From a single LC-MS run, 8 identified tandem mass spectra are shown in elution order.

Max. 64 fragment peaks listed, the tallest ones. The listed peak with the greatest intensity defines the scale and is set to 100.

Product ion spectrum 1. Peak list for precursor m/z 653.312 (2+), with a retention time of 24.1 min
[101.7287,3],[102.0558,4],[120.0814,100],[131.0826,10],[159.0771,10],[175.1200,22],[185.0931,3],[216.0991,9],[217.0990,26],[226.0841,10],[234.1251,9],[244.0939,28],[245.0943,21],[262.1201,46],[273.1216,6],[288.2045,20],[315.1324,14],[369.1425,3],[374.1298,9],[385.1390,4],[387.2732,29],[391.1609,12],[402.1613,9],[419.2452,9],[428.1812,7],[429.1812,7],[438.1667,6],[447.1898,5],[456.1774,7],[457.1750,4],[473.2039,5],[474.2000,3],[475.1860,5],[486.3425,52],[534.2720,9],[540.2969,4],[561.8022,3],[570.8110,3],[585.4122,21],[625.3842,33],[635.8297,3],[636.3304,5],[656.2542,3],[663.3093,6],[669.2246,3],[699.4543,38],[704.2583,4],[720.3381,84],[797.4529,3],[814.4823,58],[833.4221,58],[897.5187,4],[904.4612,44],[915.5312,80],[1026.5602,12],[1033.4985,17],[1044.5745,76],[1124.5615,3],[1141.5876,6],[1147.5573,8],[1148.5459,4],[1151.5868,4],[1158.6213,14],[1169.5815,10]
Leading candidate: SANEALGEDLMR - 0.99
Theoretical neutral mass: 1304.6031 Da; Cleavages seen: 9 of 11; Neutral mass: 1304.609 Da
Ions assigned:
[101.7287,3] ?,[102.0558,4] E immonium,[120.0814,100] ?,[131.0826,10] a2,[159.0771,10] b2,[175.1200,22] y1,[185.0931,3] ?,[216.0991,9] ?,[217.0990,26] ?,[226.0841,10] ?,[234.1251,9] ?,[244.0939,28] ?,[245.0943,21] ?,[262.1201,46] ?,[273.1216,6] b3,[288.2045,20] ?,[315.1324,14] internal ANE,[369.1425,3] ?,[374.1298,9] ?,[385.1390,4] b4-NH3,[387.2732,29] ?,[391.1609,12] ?,[402.1613,9] b4,[419.2452,9] y3,[428.1812,7] ?,[429.1812,7] ?,[438.1667,6] ?,[447.1898,5] ?,[456.1774,7] b5-NH3,[457.1750,4] ?,[473.2039,5] b5,[474.2000,3] ?,[475.1860,5] ?,[486.3425,52] ?,[534.2720,9] y4,[540.2969,4] ?,[561.8022,3] ?,[570.8110,3] ?,[585.4122,21] ?,[625.3842,33] ?,[635.8297,3] ?,[636.3304,5] ?,[656.2542,3] ?,[663.3093,6] y5,[669.2246,3] ?,[699.4543,38] ?,[704.2583,4] ?,[720.3381,84] y6,[797.4529,3] ?,[814.4823,58] ?,[833.4221,58] y7,[897.5187,4] ?,[904.4612,44] y8,[915.5312,80] ?,[1026.5602,12] ?,[1033.4985,17] y9,[1044.5745,76] ?,[1124.5615,3] ?,[1141.5876,6] ?,[1147.5573,8] y10,[1148.5459,4] ?,[1151.5868,4] ?,[1158.6213,14] ?,[1169.5815,10] ?

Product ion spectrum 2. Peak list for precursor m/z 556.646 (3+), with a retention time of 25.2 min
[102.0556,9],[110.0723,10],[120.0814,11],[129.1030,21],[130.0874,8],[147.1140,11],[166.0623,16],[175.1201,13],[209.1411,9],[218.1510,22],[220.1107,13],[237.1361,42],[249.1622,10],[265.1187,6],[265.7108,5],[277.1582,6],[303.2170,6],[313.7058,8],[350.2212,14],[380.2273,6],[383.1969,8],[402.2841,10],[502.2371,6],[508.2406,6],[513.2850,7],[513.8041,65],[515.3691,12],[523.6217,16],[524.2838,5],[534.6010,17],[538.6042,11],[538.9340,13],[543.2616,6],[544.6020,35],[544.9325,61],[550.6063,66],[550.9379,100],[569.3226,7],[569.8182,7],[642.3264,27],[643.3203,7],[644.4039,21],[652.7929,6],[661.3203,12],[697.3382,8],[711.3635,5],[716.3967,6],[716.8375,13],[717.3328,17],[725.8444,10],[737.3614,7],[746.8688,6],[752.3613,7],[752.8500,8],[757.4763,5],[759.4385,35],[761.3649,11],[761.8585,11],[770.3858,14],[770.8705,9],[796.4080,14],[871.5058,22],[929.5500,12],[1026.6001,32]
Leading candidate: VHIYEPGLDELVKR - 0.99
Theoretical neutral mass: 1666.9043 Da; Cleavages seen: 13 of 13; Neutral mass: 1666.916 Da
Ions assigned:
[102.0556,9] E immonium,[110.0723,10] H immonium,[120.0814,11] ?,[129.1030,21] ?,[130.0874,8] ?,[147.1140,11] ?,[166.0623,16] ?,[175.1201,13] y1,[209.1411,9] a2,[218.1510,22] ?,[220.1107,13] ?,[237.1361,42] b2,[249.1622,10] ?,[265.1187,6] ?,[265.7108,5] ?,[277.1582,6] ?,[303.2170,6] y2,[313.7058,8] y5-H2O^2,[350.2212,14] b3,[380.2273,6] y6^2,[383.1969,8] internal PGLD,[402.2841,10] y3,[502.2371,6] ?,[508.2406,6] ?,[513.2850,7] b4,[513.8041,65] y9^2,[515.3691,12] y4,[523.6217,16] y13^3,[524.2838,5] ?,[534.6010,17] ?,[538.6042,11] ?,[538.9340,13] ?,[543.2616,6] internal HIYE,[544.6020,35] ?,[544.9325,61] ?,[550.6063,66] ?,[550.9379,100] ?,[569.3226,7] y10-H2O^2,[569.8182,7] y10-NH3^2,[642.3264,27] b5,[643.3203,7] ?,[644.4039,21] y5,[652.7929,6] ?,[661.3203,12] ?,[697.3382,8] ?,[711.3635,5] ?,[716.3967,6] y12^2,[716.8375,13] ?,[717.3328,17] ?,[725.8444,10] ?,[737.3614,7] ?,[746.8688,6] ?,[752.3613,7] ?,[752.8500,8] ?,[757.4763,5] ?,[759.4385,35] y6,[761.3649,11] ?,[761.8585,11] ?,[770.3858,14] ?,[770.8705,9] ?,[796.4080,14] b7,[871.5058,22] ?,[929.5500,12] y8,[1026.6001,32] y9

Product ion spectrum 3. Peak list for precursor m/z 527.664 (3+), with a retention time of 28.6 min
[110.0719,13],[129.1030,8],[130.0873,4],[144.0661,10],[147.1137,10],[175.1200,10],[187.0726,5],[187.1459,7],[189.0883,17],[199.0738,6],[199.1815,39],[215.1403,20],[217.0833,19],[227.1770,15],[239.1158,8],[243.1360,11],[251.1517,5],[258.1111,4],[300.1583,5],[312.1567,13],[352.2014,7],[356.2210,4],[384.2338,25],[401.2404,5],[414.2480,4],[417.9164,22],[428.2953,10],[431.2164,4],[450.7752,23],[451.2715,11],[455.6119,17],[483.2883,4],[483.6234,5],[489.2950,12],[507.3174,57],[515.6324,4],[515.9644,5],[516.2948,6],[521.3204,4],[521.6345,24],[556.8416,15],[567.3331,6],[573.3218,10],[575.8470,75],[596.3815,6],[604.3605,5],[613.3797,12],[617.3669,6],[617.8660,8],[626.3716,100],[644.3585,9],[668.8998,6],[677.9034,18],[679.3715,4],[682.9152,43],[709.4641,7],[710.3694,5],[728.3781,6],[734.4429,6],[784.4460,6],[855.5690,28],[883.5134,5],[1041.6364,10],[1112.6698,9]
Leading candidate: LLELAGEPSKLVAIK - 0.99
Theoretical neutral mass: 1579.9549 Da; Cleavages seen: 7 of 14; Neutral mass: 1579.970 Da
Ions assigned:
[110.0719,13] ?,[129.1030,8] y1-H2O,[130.0873,4] y1-NH3,[144.0661,10] ?,[147.1137,10] y1,[175.1200,10] ?,[187.0726,5] ?,[187.1459,7] ?,[189.0883,17] ?,[199.0738,6] ?,[199.1815,39] a2,[215.1403,20] ?,[217.0833,19] ?,[227.1770,15] b2,[239.1158,8] ?,[243.1360,11] ?,[251.1517,5] ?,[258.1111,4] internal AGE,[300.1583,5] ?,[312.1567,13] ?,[352.2014,7] ?,[356.2210,4] b3,[384.2338,25] ?,[401.2404,5] ?,[414.2480,4] ?,[417.9164,22] ?,[428.2953,10] ?,[431.2164,4] ?,[450.7752,23] ?,[451.2715,11] ?,[455.6119,17] ?,[483.2883,4] ?,[483.6234,5] ?,[489.2950,12] ?,[507.3174,57] ?,[515.6324,4] ?,[515.9644,5] ?,[516.2948,6] ?,[521.3204,4] y10^2,[521.6345,24] ?,[556.8416,15] y11^2,[567.3331,6] b11-H2O^2,[573.3218,10] ?,[575.8470,75] ?,[596.3815,6] internal PSKLVA,[604.3605,5] ?,[613.3797,12] y12^2,[617.3669,6] b12-NH3^2,[617.8660,8] b12-NH3^2 iso1,[626.3716,100] ?,[644.3585,9] ?,[668.8998,6] y13-H2O^2,[677.9034,18] y13^2,[679.3715,4] ?,[682.9152,43] ?,[709.4641,7] ?,[710.3694,5] ?,[728.3781,6] ?,[734.4429,6] y14^2,[784.4460,6] ?,[855.5690,28] y8,[883.5134,5] ?,[1041.6364,10] y10,[1112.6698,9] y11

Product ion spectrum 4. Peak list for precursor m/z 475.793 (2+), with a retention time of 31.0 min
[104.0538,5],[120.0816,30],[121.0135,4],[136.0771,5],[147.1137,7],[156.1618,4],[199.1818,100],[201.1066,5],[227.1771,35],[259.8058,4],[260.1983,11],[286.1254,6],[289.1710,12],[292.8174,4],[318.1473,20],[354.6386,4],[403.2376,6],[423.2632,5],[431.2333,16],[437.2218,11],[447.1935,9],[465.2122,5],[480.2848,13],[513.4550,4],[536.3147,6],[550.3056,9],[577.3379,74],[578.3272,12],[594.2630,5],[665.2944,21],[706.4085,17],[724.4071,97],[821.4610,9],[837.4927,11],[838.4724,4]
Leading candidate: LIFPGYLK - 0.99
Theoretical neutral mass: 949.5637 Da; Cleavages seen: 7 of 7; Neutral mass: 949.571 Da
Ions assigned:
[104.0538,5] ?,[120.0816,30] F immonium,[121.0135,4] ?,[136.0771,5] Y immonium,[147.1137,7] y1,[156.1618,4] ?,[199.1818,100] a2,[201.1066,5] ?,[227.1771,35] b2,[259.8058,4] ?,[260.1983,11] y2,[286.1254,6] ?,[289.1710,12] y5^2,[292.8174,4] ?,[318.1473,20] internal PGY,[354.6386,4] ?,[403.2376,6] ?,[423.2632,5] y3,[431.2333,16] internal PGYL,[437.2218,11] ?,[447.1935,9] ?,[465.2122,5] ?,[480.2848,13] y4,[513.4550,4] ?,[536.3147,6] ?,[550.3056,9] ?,[577.3379,74] y5,[578.3272,12] ?,[594.2630,5] ?,[665.2944,21] ?,[706.4085,17] ?,[724.4071,97] y6,[821.4610,9] ?,[837.4927,11] y7,[838.4724,4] ?

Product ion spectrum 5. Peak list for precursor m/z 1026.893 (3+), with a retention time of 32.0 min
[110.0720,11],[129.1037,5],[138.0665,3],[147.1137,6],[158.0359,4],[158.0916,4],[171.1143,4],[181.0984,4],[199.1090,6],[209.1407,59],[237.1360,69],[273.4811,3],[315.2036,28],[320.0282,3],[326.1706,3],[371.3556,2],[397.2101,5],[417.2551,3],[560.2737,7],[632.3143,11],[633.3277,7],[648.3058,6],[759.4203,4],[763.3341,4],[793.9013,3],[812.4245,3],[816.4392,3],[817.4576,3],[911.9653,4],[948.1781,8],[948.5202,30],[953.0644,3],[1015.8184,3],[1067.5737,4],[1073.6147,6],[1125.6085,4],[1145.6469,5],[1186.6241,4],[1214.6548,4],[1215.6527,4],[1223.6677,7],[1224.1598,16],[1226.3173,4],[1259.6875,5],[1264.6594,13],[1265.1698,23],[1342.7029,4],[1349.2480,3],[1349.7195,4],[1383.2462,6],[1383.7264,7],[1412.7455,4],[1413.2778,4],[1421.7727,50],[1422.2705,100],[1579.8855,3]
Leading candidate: HVPEVAPVHLDAALEQDLAGAKQQFVPAK - 0.90
Theoretical neutral mass: 3077.6298 Da; Cleavages seen: 9 of 28; Neutral mass: 3077.657 Da
Ions assigned:
[110.0720,11] H immonium,[129.1037,5] y1-H2O,[138.0665,3] ?,[147.1137,6] y1,[158.0359,4] ?,[158.0916,4] ?,[171.1143,4] internal VA,[181.0984,4] ?,[199.1090,6] ?,[209.1407,59] a2,[237.1360,69] b2,[273.4811,3] ?,[315.2036,28] y3,[320.0282,3] ?,[326.1706,3] internal VPE,[371.3556,2] ?,[397.2101,5] internal PEVA,[417.2551,3] ?,[560.2737,7] ?,[632.3143,11] ?,[633.3277,7] b6,[648.3058,6] ?,[759.4203,4] ?,[763.3341,4] ?,[793.9013,3] ?,[812.4245,3] ?,[816.4392,3] ?,[817.4576,3] y7,[911.9653,4] ?,[948.1781,8] y27^3,[948.5202,30] b9-H2O,[953.0644,3] ?,[1015.8184,3] ?,[1067.5737,4] b21^2,[1073.6147,6] y10,[1125.6085,4] y21^2,[1145.6469,5] ?,[1186.6241,4] b23-H2O^2,[1214.6548,4] y23-H2O^2,[1215.6527,4] ?,[1223.6677,7] y23^2,[1224.1598,16] y23^2 iso1,[1226.3173,4] ?,[1259.6875,5] b24^2,[1264.6594,13] ?,[1265.1698,23] ?,[1342.7029,4] ?,[1349.2480,3] ?,[1349.7195,4] ?,[1383.2462,6] ?,[1383.7264,7] ?,[1412.7455,4] y27-H2O^2,[1413.2778,4] y27-NH3^2,[1421.7727,50] y27^2,[1422.2705,100] b27-H2O^2,[1579.8855,3] ?

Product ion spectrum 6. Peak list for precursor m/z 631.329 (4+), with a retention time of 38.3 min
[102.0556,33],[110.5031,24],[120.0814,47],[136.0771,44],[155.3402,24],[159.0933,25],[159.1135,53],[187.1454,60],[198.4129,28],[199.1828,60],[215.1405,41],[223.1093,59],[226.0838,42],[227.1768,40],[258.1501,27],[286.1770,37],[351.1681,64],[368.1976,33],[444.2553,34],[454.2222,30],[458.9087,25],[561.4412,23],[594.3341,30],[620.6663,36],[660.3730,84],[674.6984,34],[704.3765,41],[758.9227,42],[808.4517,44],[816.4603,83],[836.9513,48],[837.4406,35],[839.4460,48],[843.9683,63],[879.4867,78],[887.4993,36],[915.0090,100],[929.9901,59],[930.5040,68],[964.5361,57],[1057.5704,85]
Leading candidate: ENGLSYSVFMHGLTVAGVELDRK - 0.90
Theoretical neutral mass: 2521.2635 Da; Cleavages seen: 6 of 22; Neutral mass: 2521.287 Da
Ions assigned:
[102.0556,33] a1,[110.5031,24] ?,[120.0814,47] F immonium,[136.0771,44] Y immonium,[155.3402,24] ?,[159.0933,25] ?,[159.1135,53] ?,[187.1454,60] ?,[198.4129,28] ?,[199.1828,60] ?,[215.1405,41] ?,[223.1093,59] ?,[226.0838,42] b2-H2O,[227.1768,40] ?,[258.1501,27] ?,[286.1770,37] ?,[351.1681,64] ?,[368.1976,33] ?,[444.2553,34] y8^2,[454.2222,30] ?,[458.9087,25] ?,[561.4412,23] ?,[594.3341,30] ?,[620.6663,36] ?,[660.3730,84] y5,[674.6984,34] y18^3,[704.3765,41] ?,[758.9227,42] ?,[808.4517,44] ?,[816.4603,83] y7,[836.9513,48] y15^2,[837.4406,35] ?,[839.4460,48] ?,[843.9683,63] ?,[879.4867,78] ?,[887.4993,36] y8,[915.0090,100] ?,[929.9901,59] y17^2,[930.5040,68] ?,[964.5361,57] ?,[1057.5704,85] ?

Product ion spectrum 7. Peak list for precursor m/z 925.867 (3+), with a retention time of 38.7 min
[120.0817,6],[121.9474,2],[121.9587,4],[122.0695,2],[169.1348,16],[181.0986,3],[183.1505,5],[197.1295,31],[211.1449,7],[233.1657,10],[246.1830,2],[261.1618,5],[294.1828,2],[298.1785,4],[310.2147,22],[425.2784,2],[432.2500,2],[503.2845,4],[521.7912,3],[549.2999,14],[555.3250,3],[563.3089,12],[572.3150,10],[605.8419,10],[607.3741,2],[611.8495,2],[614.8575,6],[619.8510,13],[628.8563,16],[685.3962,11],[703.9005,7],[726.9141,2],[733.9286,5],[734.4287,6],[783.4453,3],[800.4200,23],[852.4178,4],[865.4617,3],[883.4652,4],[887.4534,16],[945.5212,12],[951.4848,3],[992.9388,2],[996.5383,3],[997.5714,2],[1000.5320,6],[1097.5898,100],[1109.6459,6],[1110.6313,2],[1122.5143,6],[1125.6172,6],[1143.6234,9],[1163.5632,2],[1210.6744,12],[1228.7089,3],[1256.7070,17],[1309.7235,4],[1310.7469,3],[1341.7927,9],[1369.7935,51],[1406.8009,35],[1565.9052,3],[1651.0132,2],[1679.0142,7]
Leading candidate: FISLARQEPTLLPVLPLSPAEAGEVK - 0.99
Theoretical neutral mass: 2774.5582 Da; Cleavages seen: 15 of 25; Neutral mass: 2774.579 Da
Ions assigned:
[120.0817,6] F immonium,[121.9474,2] ?,[121.9587,4] ?,[122.0695,2] ?,[169.1348,16] internal PV-CO,[181.0986,3] ?,[183.1505,5] internal LP-CO,[197.1295,31] internal PV,[211.1449,7] internal LP,[233.1657,10] a2,[246.1830,2] y2,[261.1618,5] b2,[294.1828,2] ?,[298.1785,4] internal PLS,[310.2147,22] internal LPV,[425.2784,2] internal PTLL,[432.2500,2] y4,[503.2845,4] y5,[521.7912,3] b9^2,[549.2999,14] y11^2,[555.3250,3] ?,[563.3089,12] b10-H2O^2,[572.3150,10] b10^2,[605.8419,10] y12^2,[607.3741,2] ?,[611.8495,2] ?,[614.8575,6] ?,[619.8510,13] b11-H2O^2,[628.8563,16] b11^2,[685.3962,11] b12^2,[703.9005,7] y14^2,[726.9141,2] ?,[733.9286,5] b13^2,[734.4287,6] b13^2 iso1,[783.4453,3] ?,[800.4200,23] y8,[852.4178,4] ?,[865.4617,3] ?,[883.4652,4] ?,[887.4534,16] y9,[945.5212,12] b8,[951.4848,3] ?,[992.9388,2] ?,[996.5383,3] ?,[997.5714,2] ?,[1000.5320,6] y10,[1097.5898,100] y11,[1109.6459,6] ?,[1110.6313,2] ?,[1122.5143,6] ?,[1125.6172,6] b10-H2O,[1143.6234,9] b10,[1163.5632,2] ?,[1210.6744,12] y12,[1228.7089,3] a11,[1256.7070,17] b11,[1309.7235,4] ?,[1310.7469,3] ?,[1341.7927,9] a12,[1369.7935,51] b12,[1406.8009,35] y14,[1565.9052,3] b14,[1651.0132,2] a15,[1679.0142,7] b15

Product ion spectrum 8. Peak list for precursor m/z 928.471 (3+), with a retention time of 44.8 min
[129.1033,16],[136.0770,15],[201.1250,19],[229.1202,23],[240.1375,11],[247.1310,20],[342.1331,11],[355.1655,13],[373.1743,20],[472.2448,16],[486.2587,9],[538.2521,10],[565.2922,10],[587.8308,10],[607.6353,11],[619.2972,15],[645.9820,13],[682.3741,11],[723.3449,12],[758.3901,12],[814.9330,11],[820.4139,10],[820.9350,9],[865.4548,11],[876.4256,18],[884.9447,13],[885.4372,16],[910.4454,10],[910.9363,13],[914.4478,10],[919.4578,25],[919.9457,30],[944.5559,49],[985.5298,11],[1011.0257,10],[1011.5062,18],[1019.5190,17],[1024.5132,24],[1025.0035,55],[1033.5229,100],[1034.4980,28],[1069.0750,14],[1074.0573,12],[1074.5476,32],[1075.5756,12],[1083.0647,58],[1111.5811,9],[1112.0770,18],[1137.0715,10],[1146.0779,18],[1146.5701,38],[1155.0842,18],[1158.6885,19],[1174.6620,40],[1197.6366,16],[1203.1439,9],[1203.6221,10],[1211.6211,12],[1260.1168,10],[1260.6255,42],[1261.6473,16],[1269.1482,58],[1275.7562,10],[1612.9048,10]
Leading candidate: QPERPDRFLEELEESPIVGSIDLD - 0.90
Theoretical neutral mass: 2782.3661 Da; Cleavages seen: 11 of 23; Neutral mass: 2782.391 Da
Ions assigned:
[129.1033,16] ?,[136.0770,15] ?,[201.1250,19] internal SI,[229.1202,23] y2-H2O,[240.1375,11] ?,[247.1310,20] y2,[342.1331,11] ?,[355.1655,13] b3,[373.1743,20] internal GSID,[472.2448,16] ?,[486.2587,9] ?,[538.2521,10] ?,[565.2922,10] ?,[587.8308,10] ?,[607.6353,11] ?,[619.2972,15] y6,[645.9820,13] ?,[682.3741,11] ?,[723.3449,12] b6,[758.3901,12] internal PDRFLE,[814.9330,11] ?,[820.4139,10] b13^2,[820.9350,9] ?,[865.4548,11] ?,[876.4256,18] b14-NH3^2,[884.9447,13] b14^2,[885.4372,16] ?,[910.4454,10] ?,[910.9363,13] ?,[914.4478,10] ?,[919.4578,25] b15-H2O^2,[919.9457,30] b15-NH3^2,[944.5559,49] ?,[985.5298,11] ?,[1011.0257,10] ?,[1011.5062,18] ?,[1019.5190,17] ?,[1024.5132,24] b17-H2O^2,[1025.0035,55] b17-NH3^2,[1033.5229,100] b17^2,[1034.4980,28] ?,[1069.0750,14] ?,[1074.0573,12] b18-H2O^2,[1074.5476,32] b18-NH3^2,[1075.5756,12] ?,[1083.0647,58] b18^2,[1111.5811,9] b19^2,[1112.0770,18] b19^2 iso1,[1137.0715,10] y20^2,[1146.0779,18] b20-H2O^2,[1146.5701,38] b20-NH3^2,[1155.0842,18] b20^2,[1158.6885,19] ?,[1174.6620,40] ?,[1197.6366,16] ?,[1203.1439,9] ?,[1203.6221,10] ?,[1211.6211,12] b21^2,[1260.1168,10] b22-H2O^2,[1260.6255,42] b22-NH3^2,[1261.6473,16] ?,[1269.1482,58] b22^2,[1275.7562,10] ?,[1612.9048,10] ?

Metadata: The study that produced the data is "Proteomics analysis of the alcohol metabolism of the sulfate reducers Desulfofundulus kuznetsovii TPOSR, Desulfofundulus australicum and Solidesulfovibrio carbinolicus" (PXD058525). Recorded for this sample: material: cells; genotype: wild type; treatment: electron donor: ethanol; dose: 20 mM; medium: sulfate basal medium with cobalt and vitamin B12; time: mid-exponential phase. Protease: trypsin. Mass spectrometer: Orbitrap Exploris 480. Fragmentation method: HCD.